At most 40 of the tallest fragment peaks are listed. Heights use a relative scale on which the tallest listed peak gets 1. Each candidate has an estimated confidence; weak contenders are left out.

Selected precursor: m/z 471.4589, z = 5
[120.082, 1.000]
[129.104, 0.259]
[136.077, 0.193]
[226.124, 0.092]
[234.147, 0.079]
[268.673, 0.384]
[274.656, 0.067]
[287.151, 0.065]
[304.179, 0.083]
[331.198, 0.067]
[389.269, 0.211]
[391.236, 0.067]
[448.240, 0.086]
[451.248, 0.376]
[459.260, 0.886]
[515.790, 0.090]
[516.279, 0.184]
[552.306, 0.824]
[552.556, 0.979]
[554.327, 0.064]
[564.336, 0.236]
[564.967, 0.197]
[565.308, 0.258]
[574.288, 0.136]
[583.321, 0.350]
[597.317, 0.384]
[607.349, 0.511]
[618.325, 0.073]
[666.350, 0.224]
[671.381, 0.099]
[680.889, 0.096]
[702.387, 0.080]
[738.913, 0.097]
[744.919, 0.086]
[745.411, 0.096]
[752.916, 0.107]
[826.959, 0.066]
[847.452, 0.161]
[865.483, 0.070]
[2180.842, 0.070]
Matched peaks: {"y2 +SK": 234.15, "y4 +PQ": 459.26, "y5 +D": 574.29, "y6 +K": 702.39, "y14^3+": 564.97, "y15^3+ +P": 597.32, "b3 +FFR": 451.25, "b4 +I": 564.34, "b5^2+ +P": 331.20, "b11^2+": 680.89, "b12^2+ +Q": 744.92, "y1-H2O": 129.10, "int(FR)": 304.18, "immonium F": 120.08, "immonium Y": 136.08}
Putative peptide: FFRIPFIRPADQYKDPQSK, confident
Calculated monoisotopic mass: 2352.2379 Da
Share of listed intensity explained: 44%
Protein's organism: Homo sapiens
Neutral mass: 2352.258 Da
Order not fixed by the main ion series: F1-R3, F6-D11, P16-Q17, S18-K19

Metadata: This one is from Homo sapiens. Proteins were subjected to digestion with trypsin. How were the ions fragmented? By HCD.